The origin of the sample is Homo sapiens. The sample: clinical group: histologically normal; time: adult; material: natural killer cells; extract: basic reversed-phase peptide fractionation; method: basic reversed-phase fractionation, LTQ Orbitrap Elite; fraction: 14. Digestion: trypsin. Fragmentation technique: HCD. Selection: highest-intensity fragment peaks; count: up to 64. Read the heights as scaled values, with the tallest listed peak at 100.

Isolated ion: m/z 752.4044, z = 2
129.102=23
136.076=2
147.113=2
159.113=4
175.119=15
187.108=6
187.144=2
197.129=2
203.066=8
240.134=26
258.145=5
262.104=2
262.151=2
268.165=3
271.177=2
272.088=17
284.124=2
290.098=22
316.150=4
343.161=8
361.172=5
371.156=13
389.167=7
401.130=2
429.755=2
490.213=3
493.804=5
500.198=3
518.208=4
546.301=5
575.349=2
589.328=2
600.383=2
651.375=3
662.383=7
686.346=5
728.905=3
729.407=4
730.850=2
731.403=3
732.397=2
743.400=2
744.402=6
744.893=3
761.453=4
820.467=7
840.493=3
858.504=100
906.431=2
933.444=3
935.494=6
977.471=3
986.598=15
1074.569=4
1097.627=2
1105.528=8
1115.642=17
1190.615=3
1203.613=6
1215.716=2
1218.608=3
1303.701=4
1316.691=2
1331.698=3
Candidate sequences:
- SN[Deamidated]SVEKPVSSILSR - very strong, 99%
Formula: C63H110N18O24 | Error: +0.1 ppm | Share of listed intensity explained: 69% | From protein: Ena/VASP-like protein (EVL, Q9UI08) | Location: 329-342 | Species: Homo sapiens | Stretches of unproven order: S1-N2, S10-L12
Assignments:
129.102=23 (none)
136.076=2 (none)
147.113=2 (none)
159.113=4 (SV-CO internal)
175.119=15 (y1)
187.108=6 (SV internal)
187.144=2 (none)
197.129=2 (PV internal)
203.066=8 (b2)
240.134=26 (EK-H2O internal)
258.145=5 (EK internal)
262.104=2 (a3)
262.151=2 (y2)
268.165=3 (none)
271.177=2 (none)
272.088=17 (b3-H2O)
284.124=2 (none)
290.098=22 (b3)
316.150=4 (SVE internal)
343.161=8 (none)
361.172=5 (a4)
371.156=13 (b4-H2O)
389.167=7 (b4)
401.130=2 (none)
429.755=2 (y8^2)
490.213=3 (a5)
493.804=5 (y9^2)
500.198=3 (b5-H2O)
518.208=4 (b5)
546.301=5 (none)
575.349=2 (y5)
589.328=2 (none)
600.383=2 (none)
651.375=3 (y12^2)
662.383=7 (y6)
686.346=5 (none)
728.905=3 (none)
729.407=4 (none)
730.850=2 (none)
731.403=3 (none)
732.397=2 (none)
743.400=2 (p-H2O^2)
744.402=6 (none)
744.893=3 (none)
761.453=4 (y7)
820.467=7 (none)
840.493=3 (y8-H2O)
858.504=100 (y8)
906.431=2 (none)
933.444=3 (none)
935.494=6 (none)
977.471=3 (none)
986.598=15 (y9)
1074.569=4 (none)
1097.627=2 (y10-H2O)
1105.528=8 (none)
1115.642=17 (y10)
1190.615=3 (none)
1203.613=6 (none)
1215.716=2 (none)
1218.608=3 (none)
1303.701=4 (none)
1316.691=2 (none)
1331.698=3 (none)